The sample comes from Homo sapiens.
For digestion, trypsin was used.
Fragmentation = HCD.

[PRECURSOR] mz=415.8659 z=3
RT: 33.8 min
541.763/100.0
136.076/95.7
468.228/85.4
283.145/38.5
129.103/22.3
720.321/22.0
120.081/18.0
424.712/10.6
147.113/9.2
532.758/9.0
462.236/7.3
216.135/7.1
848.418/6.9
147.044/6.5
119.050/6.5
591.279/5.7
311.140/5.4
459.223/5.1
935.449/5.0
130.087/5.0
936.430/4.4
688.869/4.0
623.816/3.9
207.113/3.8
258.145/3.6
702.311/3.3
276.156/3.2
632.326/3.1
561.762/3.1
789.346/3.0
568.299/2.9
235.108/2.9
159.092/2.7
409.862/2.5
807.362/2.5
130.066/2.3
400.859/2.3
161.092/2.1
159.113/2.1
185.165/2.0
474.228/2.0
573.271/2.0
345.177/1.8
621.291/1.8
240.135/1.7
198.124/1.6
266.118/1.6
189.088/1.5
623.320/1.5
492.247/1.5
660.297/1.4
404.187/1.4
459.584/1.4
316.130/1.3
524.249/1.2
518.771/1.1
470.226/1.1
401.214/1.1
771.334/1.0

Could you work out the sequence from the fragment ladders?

Precursor m/z = 415.8659, charge = 3+, neutral mass = 1244.576 Da.

y series, C-terminal residue first, counted from water plus a proton (19.018):
y1 147.113: +128.095 = K
y2 276.156: +129.043 = E
y3 462.236: +186.080 = W
y4 591.279: +129.043 = E
y5 720.321: +129.042 = E
y6 848.418: +128.097 = K
y7 935.449: +87.031 = S
From the end of the y ladder to the whole peptide (MH+): 310.13 = tentatively F + Y, order unknown

Putting the steps together: (310.13 Da)SKEEWEK. This is not a full sequence.

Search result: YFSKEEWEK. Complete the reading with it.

310.13 = YF (calculated 310.132)
Total: 1244.571 Da calculated, 1244.576 Da from the precursor.

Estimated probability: 0.99
Fragment annotation:
y_1: 147.113
y_2: 276.156
y_3: 462.236
y_4: 591.279
y_5: 720.321
y_6: 848.418
y_6²⁺: 424.712
y_7: 935.449
y_7²⁺: 468.228
y_8²⁺: 541.763
b_2: 311.140
y_1-H2O: 129.103
y_1-NH3: 130.087
y_2-H2O: 258.145
y_4-H2O: 573.271
y_5-H2O: 702.311
y_7-H2O²⁺: 459.223
y_8-H2O²⁺: 532.758
a_2: 283.145
parent-H2O³⁺: 409.862
SK-H2O internal: 198.124
FS-CO internal: 207.113
SK internal: 216.135
FS internal: 235.108
EW internal: 316.130
SKE internal: 345.177
FSKE internal: 492.247
immonium F: 120.081
immonium Y: 136.076
immonium W: 159.092